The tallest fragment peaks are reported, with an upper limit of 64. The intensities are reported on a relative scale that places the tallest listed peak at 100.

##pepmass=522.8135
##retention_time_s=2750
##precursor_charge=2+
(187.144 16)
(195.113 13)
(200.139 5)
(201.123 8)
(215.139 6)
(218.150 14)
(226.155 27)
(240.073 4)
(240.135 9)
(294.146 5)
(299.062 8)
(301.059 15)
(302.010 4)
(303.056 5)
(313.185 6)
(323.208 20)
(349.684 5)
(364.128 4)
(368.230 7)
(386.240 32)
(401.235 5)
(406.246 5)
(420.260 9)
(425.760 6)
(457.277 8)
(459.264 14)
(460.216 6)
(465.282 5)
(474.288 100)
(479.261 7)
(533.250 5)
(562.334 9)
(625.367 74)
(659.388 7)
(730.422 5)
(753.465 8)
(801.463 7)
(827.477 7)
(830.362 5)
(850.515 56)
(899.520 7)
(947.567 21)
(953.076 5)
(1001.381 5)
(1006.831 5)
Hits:
1) PPPKPAAPAAK	99%
Mods: none
Precursor mass error: -0.3 ppm
Share of listed intensity explained: 76%
Backbone bonds with an ion: 7 of 10
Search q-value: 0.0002
From protein: Photosystem P840 reaction center iron-sulfur protein (pscB, Q8KAY1)
Protein positions: 90-100
Species: Chlorobaculum tepidum
Observed mass: 1043.612 Da
Specificity: one end was not made by the enzyme
Order not shown by the fragments: P5-A6, P8-A9, A10-K11
Peak identities: 474.29 y10²⁺, 625.37 y7, 850.52 y9, 386.24 y4, 226.16 PK internal, 947.57 y10, 323.21 PPK internal, 218.15 y2, 195.11 b2, 420.26 b4, 240.14 PAA internal, 562.33 PPKPAA internal, 201.12 y2-NH3, 753.47 y8, 457.28 y5, 659.39 b7, 479.26 PAAPAA internal, 827.48 b9, 368.23 y4-H2O, 425.76 y9²⁺, 313.19 y7²⁺, 200.14 y2-H2O, 465.28 PKPAA internal

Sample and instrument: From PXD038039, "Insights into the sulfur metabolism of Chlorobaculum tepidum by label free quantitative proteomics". The sample was taken from Chlorobaculum tepidum TLS. Recorded for this sample: material: whole cell lysate; time: 40 hours post incubation. The peptides come from proteins digested with trypsin. Dissociation method: HCD.